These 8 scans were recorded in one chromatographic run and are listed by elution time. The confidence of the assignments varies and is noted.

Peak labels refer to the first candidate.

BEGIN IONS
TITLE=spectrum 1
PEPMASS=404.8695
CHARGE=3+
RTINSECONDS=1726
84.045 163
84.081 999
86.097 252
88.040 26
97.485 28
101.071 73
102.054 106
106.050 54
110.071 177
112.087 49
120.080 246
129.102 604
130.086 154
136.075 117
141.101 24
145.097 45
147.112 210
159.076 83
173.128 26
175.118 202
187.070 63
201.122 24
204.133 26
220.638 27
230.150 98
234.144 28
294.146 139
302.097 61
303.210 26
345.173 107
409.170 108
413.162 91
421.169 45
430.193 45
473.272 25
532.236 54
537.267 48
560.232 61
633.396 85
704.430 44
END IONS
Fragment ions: 147.112 (y1), 294.146 (y2), 409.170 (y3), 537.267 (y4), 430.193 (b4), 129.102 (y1-H2O), 130.086 (y1-NH3), 230.150 (y2-CH4SO), 345.173 (y3-CH4SO), 473.272 (y4-CH4SO), 413.162 (b4-NH3), 560.232 (b5-NH3), 302.097 (int GED), 84.045 (imm E-H2O), 84.081 (imm K-NH3), 88.040 (imm D), 102.054 (imm E), 120.080 (imm F)
Proposed sequence: KGEDFVKN(deam)M(ox)K
Assignment confidence: 99%

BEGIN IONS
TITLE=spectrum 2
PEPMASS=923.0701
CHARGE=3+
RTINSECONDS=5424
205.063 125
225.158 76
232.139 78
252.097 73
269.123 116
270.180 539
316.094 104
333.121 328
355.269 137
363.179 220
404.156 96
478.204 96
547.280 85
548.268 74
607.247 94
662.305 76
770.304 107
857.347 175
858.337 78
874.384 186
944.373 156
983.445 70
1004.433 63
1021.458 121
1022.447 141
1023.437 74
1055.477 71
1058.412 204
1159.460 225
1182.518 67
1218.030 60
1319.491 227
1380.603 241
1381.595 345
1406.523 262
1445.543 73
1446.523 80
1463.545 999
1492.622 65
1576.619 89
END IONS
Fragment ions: 547.280 (y5), 662.305 (y6), 874.384 (y8), 1021.458 (y9), 1380.603 (y12), 1182.518 (y22++), 1218.030 (y23++), 205.063 (b2), 333.121 (b3), 404.156 (b4), 1004.433 (y9-NH3), 269.123 (b3-CH4SO), 316.094 (b3-NH3), 1381.595 (y12 isotope)
Proposed sequence: M(ox)GQAGSTISN(deam)SHAQPFDFPDDSQNAK
Assignment confidence: 40%
Lower-ranked matches: M(ox)GQAGSTISNSHAQ(deam)PFDFPDDSQNAK (prob. 35%)
These differ only in where the modification sits.

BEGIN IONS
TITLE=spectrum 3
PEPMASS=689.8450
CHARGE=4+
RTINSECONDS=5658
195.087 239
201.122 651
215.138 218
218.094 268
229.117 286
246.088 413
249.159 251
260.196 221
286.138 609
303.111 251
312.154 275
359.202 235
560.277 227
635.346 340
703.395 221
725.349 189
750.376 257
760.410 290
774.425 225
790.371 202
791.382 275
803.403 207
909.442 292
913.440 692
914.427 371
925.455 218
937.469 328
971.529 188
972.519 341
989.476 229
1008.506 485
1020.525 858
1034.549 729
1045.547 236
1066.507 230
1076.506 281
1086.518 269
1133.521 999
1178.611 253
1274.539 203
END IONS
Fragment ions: 260.196 (y2), 703.395 (y7), 774.425 (y8), 1034.549 (y10), 989.476 (y18++), 1086.518 (y20++), 791.382 (y22+++), 286.138 (b3), 1133.521 (b22-NH3++)
Proposed sequence: GVEVTVGHEQEEGGKWPYAGTAE(me)AIK
Assignment confidence: 30%

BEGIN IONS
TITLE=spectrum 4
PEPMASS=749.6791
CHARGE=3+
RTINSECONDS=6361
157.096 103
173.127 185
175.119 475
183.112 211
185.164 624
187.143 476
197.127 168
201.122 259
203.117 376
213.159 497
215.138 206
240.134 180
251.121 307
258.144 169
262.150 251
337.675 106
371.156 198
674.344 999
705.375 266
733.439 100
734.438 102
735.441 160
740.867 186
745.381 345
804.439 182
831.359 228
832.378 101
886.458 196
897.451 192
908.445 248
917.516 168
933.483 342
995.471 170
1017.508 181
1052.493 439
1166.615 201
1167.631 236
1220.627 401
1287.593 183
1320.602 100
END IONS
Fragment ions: 175.119 (y1), 262.150 (y2), 674.344 (y6), 337.675 (y6++), 745.381 (y7), 908.445 (y8), 995.471 (y9), 1052.493 (y10), 215.138 (b2), 831.359 (b7), 197.127 (b2-H2O), 187.143 (a2), 173.127 (int SL-CO), 183.112 (int SL-H2O), 201.122 (int SL), 240.134 (int SLG-H2O), 258.144 (int SLG)
Proposed sequence: TLM(ox)EPDQYSLGSYAPVSESR at M+1
Assignment confidence: 85%

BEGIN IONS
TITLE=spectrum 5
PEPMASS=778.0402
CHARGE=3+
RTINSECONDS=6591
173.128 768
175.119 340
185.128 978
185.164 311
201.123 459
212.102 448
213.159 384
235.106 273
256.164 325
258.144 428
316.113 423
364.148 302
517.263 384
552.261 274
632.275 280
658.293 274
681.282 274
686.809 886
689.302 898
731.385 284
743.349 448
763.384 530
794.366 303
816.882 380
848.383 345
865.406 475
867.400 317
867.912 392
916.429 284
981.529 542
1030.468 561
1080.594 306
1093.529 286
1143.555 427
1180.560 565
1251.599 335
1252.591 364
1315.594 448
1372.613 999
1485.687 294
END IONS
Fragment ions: 681.282 (y6), 794.366 (y7), 865.406 (y8), 552.261 (y10++), 1315.594 (y12), 658.293 (y12++), 1372.613 (y13), 686.809 (y13++), 1485.687 (y14), 743.349 (y14++), 816.882 (y15++), 867.400 (y16++), 185.128 (b2), 256.164 (b3), 848.383 (y8-NH3), 1030.468 (y19-NH3++), 173.128 (int VT-CO), 201.123 (int VT), 316.113 (int AED)
Proposed sequence: LAAEDVTFIGPDTHAIQAM(diox)GDK
Assignment confidence: 85%

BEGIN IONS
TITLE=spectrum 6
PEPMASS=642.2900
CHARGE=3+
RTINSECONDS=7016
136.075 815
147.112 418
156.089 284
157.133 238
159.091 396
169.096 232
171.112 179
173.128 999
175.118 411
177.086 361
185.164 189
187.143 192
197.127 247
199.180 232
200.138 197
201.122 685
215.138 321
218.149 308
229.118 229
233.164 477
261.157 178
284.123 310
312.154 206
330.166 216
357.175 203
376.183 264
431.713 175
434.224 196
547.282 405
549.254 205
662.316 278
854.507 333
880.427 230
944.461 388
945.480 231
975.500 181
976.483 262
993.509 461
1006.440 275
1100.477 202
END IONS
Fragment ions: 147.112 (y1), 547.282 (y4), 662.316 (y5), 261.157 (b2), 376.183 (b3), 1006.440 (b8), 233.164 (a2), 159.091 (imm W)
Proposed sequence: IFDLQ(deam)DWSQEDERDK
Assignment confidence: 65%
Lower-ranked matches: IFDLQDWSQEDERDK at M+1 (prob. 10%)
The 1 Da shift has two readings: isotope or deamidation.

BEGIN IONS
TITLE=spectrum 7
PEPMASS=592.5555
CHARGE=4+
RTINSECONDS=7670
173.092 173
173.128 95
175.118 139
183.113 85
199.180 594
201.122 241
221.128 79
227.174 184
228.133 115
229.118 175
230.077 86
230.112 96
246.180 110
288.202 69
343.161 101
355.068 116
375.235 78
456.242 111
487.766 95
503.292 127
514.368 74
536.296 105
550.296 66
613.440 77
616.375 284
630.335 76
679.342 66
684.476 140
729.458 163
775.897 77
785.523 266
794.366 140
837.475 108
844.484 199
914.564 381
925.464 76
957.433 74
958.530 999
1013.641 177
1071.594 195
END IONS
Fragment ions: nothing assigned
Proposed sequence: no peptide assigned

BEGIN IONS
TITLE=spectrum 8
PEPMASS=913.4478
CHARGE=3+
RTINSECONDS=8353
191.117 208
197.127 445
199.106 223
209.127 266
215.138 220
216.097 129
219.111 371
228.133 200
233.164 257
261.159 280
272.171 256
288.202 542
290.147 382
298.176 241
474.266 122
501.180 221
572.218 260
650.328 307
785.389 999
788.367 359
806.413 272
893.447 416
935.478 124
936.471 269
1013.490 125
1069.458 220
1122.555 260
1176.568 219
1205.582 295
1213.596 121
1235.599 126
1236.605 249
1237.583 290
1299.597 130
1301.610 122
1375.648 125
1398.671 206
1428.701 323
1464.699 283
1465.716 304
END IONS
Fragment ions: 785.389 (y6), 1176.568 (y9), 1375.648 (y11), 788.367 (y13++), 219.111 (b2), 290.147 (b3), 474.266 (b5), 191.117 (a2)
Proposed sequence: FAAALVSQVQM(ox)EAAQEYVPFHQEK at M+1
Assignment confidence: 85%

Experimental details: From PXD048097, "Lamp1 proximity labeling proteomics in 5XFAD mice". The sample was sourced from Mus musculus. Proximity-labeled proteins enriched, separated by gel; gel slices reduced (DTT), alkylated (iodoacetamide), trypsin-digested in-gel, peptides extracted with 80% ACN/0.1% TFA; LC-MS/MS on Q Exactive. Conditions of this sample: treatment: proximity labeling with Lamp1 bait. Peptides were produced with trypsin as the protease. The instrument in this experiment was Q Exactive; ions were fragmented by HCD.